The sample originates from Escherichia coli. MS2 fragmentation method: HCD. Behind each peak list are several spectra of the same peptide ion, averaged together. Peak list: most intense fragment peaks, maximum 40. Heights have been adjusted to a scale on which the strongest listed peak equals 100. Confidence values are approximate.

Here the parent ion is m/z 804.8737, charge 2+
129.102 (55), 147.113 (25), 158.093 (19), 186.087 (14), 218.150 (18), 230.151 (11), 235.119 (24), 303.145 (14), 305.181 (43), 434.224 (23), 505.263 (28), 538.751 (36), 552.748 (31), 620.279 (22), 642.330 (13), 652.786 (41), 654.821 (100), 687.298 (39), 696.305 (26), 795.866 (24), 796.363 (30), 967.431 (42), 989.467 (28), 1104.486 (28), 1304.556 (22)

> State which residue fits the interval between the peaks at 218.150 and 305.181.
Peak-to-peak difference 87.031; matches serine (S), residue mass 87.032.

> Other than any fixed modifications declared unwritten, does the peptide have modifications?
Negative.

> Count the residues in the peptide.
It contains 14 residues.

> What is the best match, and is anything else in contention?
NADYRPSYHAESAK (prob. 0.99)

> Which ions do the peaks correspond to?
654.821 = y11^2+, 129.102 = y1-H2O, 305.181 = y3, 967.431 = b8, 652.786 = b11^2+, 687.298 = b12-H2O^2+, 552.748 = b9^2+, 796.363 = parent-NH3^2+, 505.263 = y5, 989.467 = y9, 1104.486 = b9, 696.305 = b12^2+, 147.113 = y1, 795.866 = parent-H2O^2+, 434.224 = y4, 620.279 = b5, 1304.556 = b11, 158.093 = a2, 218.150 = y2, 186.087 = b2